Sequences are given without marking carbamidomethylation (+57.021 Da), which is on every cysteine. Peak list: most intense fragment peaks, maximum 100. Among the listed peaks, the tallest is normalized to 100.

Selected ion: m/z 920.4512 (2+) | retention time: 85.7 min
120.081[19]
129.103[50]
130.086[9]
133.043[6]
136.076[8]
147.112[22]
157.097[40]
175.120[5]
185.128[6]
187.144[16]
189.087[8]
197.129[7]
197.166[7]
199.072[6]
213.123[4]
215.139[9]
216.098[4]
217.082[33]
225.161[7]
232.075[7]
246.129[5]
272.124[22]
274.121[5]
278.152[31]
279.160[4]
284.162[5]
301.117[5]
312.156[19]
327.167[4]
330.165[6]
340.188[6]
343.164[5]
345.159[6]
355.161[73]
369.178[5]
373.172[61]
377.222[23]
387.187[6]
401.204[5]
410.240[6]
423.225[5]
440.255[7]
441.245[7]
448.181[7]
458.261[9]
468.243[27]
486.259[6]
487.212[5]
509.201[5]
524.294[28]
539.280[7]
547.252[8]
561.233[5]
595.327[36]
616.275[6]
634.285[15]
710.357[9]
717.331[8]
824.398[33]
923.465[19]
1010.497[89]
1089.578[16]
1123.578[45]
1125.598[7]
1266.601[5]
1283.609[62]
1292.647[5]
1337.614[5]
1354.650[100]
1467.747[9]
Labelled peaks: 120.081 imm. F, 129.103 a2, 130.086 y1-NH3, 133.043 imm. C(cam), 147.112 y1, 157.097 b2, 185.128 int. IA, 187.144 int. TI-CO, 189.087 int. DT-CO, 197.129 int. TI-H2O, 199.072 int. DT-H2O, 215.139 int. TI, 217.082 int. DT, 232.075 int. AC, 246.129 int. CI-CO, 272.124 b3, 274.121 int. CI, 278.152 y2, 312.156 int. DTI-H2O, 330.165 int. DTI, 345.159 int. IAC, 355.161 b4-H2O, 373.172 b4, 377.222 y3, 401.204 int. DTIA, 448.181 int. NDAF, 458.261 a5, 468.243 b5-H2O, 486.259 b5, 524.294 y4, 539.280 b6-H2O, 595.327 y5, 710.357 y6, 717.331 b7, 824.398 y7, 923.465 y8, 1010.497 y9, 1123.578 y10, 1266.601 y11-NH3, 1283.609 y11, 1337.614 y12-NH3, 1354.650 y12, 1467.747 y13
Peptide: GVDTIACISVNDAFVMK - secure
Calculated mass: 1838.8907 Da; Bonds covered: 15 of 16; From protein: Glutaredoxin-dependent peroxiredoxin (LOC104644379, A0A3Q7ILP6)

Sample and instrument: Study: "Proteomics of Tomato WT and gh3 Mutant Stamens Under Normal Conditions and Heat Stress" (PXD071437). The biological source of the sample is Solanum lycopersicum. Sample conditions: strain: Micro-Tom; material: stamens from 10 mm floral buds. Proteolysis: trypsin. Note that the instrument was Q Exactive.